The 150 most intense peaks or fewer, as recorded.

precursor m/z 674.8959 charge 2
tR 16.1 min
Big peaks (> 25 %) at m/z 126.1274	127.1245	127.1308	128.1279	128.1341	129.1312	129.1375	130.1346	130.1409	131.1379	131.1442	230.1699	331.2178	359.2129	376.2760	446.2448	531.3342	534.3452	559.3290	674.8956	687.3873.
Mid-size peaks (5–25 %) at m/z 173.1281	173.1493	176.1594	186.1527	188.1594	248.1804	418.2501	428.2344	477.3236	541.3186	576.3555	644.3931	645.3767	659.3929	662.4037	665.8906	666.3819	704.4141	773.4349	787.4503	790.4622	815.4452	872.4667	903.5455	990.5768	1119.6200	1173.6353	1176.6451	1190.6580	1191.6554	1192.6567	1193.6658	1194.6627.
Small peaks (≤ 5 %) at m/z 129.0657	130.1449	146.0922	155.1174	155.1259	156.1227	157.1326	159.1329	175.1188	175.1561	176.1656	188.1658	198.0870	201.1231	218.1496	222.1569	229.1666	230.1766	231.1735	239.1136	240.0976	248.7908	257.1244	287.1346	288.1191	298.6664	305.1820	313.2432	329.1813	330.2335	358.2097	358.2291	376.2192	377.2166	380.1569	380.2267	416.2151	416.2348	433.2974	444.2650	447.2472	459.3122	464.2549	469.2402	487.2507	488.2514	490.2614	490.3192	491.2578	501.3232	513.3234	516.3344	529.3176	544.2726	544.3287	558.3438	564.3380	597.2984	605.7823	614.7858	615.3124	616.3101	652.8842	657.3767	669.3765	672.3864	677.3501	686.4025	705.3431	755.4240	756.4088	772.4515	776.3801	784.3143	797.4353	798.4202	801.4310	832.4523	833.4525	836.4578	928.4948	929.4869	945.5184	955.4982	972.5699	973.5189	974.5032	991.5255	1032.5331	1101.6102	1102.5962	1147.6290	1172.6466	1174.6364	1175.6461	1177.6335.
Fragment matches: intact tag 230.17 | p++ 674.90 | reporter ion 129.13 | reporter ion 128.13 | reporter ion 130.13 | reporter ion 127.13 | reporter ion 128.13 | reporter ion 126.13 | reporter ion 130.14 | reporter ion 127.12 | reporter ion 131.14 | b2+ 446.24 | reporter ion 131.14 | reporter ion 129.14 | b1+ 359.21 | b4+ 687.39 | y3+ 534.35 | b3+ 559.33 | a1+ 331.22 | y1+ 376.28 | a3+ 531.33 | y4+ 662.40 | b5+ 815.45 | a2+ 418.25 | y7+ 990.58 | a4+ 659.39 | y4-NH3+ 645.38 | y2+ 477.32 | y5+ 790.46 | y5-NH3+ 773.43 | b6+ 872.47 | a5+ 787.45 | p-NH3++ 666.38 | y6+ 903.55 | p-H2O++ 665.89 | b3-H2O+ 541.32 | b2-H2O+ 428.23 | y4-H2O+ 644.39 | int SL-CO 173.13 | y5-H2O+ 772.45 | a7+ 945.52 | b7+ 973.52 | y3-H2O+ 516.33 | int SL 201.12 | int SLQ 329.18 | intact tag isotope 231.17 | y2-H2O+ 459.31 | y7-H2O+ 972.57 | b4-H2O+ 669.38 | b5-H2O+ 797.44 | reporter ion 130.14 | int QQ 257.12 | int QGT 287.13 | b5-NH3+ 798.42 | b2+ isotope 447.25 | b7-H2O+ 955.50
Proposed peptide: [TMT6plex]-ESLQQGTK[TMT6plex], 0.99
Modifications: a TMT 6/10/11-plex tag on the N-terminus and a TMT 6/10/11-plex tag on K8
Formula: C52[13C]8H103N13[15N]2O19
Monoisotopic mass: 1347.7764 Da
Explained intensity: 82%
Bond coverage: 7 of 7
Neutral mass: 1347.777 Da
Residues the ladder does not order: none

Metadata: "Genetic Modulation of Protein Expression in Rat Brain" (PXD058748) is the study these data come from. The sample analysed here came from Rattus norvegicus. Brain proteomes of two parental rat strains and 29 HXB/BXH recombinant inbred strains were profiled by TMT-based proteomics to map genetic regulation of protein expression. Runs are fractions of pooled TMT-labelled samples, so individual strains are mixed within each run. Recorded for this sample: material: whole brain. The protease here was trypsin. Acquisition: HCD on Orbitrap Fusion.